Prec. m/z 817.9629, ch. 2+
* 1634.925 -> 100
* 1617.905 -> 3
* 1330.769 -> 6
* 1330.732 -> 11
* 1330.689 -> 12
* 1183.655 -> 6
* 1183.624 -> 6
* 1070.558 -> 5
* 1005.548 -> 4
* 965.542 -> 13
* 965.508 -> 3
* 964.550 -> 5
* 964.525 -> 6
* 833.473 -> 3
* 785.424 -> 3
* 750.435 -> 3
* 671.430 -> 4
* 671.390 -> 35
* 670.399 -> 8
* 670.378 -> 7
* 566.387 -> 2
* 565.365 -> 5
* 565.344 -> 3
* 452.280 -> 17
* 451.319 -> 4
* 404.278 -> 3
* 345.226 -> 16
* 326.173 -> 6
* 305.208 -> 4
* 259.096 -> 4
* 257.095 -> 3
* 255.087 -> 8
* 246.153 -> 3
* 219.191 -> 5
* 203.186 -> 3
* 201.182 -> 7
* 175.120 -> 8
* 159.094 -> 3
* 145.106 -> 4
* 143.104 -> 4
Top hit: (+304.21)-FLANVDPIDVAR with an M+1 precursor (confidence 40%); alternatively (+304.21)-FLAN(+0.98)VDPIDVAR (confidence 25%)
Precursor neutral mass: 1633.911 Da (M+1 peak)
Labelled peaks under the best match: 175.120 y1, 246.153 y2, 345.226 y3, 670.378 y6, 785.424 y7, 452.280 b1, 565.365 b2, 750.435 b4, 964.550 b6

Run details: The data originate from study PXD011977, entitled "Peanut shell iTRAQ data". The sample was sourced from Arachis hypogaea. Sample details: run type: fraction series; material: shell; extract: high-pH reversed-phase peptide fraction; itraq channels: mixed treatment conditions. Cleaved with trypsin. The measurements were made on TripleTOF 5600.